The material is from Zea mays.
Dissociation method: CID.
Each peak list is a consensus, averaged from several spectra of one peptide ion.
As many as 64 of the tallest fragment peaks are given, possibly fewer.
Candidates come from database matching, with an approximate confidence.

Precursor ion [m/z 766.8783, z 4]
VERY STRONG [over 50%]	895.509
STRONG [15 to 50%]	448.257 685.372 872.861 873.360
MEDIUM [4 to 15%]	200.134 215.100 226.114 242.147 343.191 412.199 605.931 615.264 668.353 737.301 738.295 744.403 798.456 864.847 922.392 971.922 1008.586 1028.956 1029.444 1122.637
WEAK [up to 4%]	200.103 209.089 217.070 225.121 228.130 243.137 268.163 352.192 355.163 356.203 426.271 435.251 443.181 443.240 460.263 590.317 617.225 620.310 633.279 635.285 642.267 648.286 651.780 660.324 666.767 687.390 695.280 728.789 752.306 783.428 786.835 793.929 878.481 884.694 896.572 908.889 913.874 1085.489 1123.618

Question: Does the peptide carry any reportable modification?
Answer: Yes, list oxidation on M5, carbamidomethylation on C7 and carbamidomethylation on C10.

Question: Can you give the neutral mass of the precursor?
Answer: The value is 3063.484 Da, the product of (m/z − 1.00728) and 4.

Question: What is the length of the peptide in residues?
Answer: The peptide has 27 residues.

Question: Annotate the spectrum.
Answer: 460.263 (y3), 685.372 (y5), 343.191 (y5^2), 798.456 (y6), 895.509 (y7), 448.257 (y7^2), 1008.586 (y8), 1122.637 (y9), 242.147 (b2), 426.271 (b4), 660.324 (b6), 1085.489 (b9), 651.780 (b11^2), 737.301 (b13^2), 786.835 (b14^2), 872.861 (b16^2), 922.392 (b17^2), 971.922 (b18^2), 1028.956 (b19^2), 443.240 (y3-17), 668.353 (y5-17), 878.481 (y7-17), 225.121 (b2-17), 728.789 (b13-17^2), 913.874 (b17-17^2), 200.103 (QA internal), 200.134 (NI-28 internal), 215.100 (DV internal), 226.114 (PQ internal), 228.130 (NI internal), 412.199 (PQW internal), 873.360 (b16^2 isotope), 1029.444 (b19^2 isotope)

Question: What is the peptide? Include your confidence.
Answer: LQAIM(ox)SC(cam)HQC(cam)GGNVGDVVNIPIPQWVR, 99%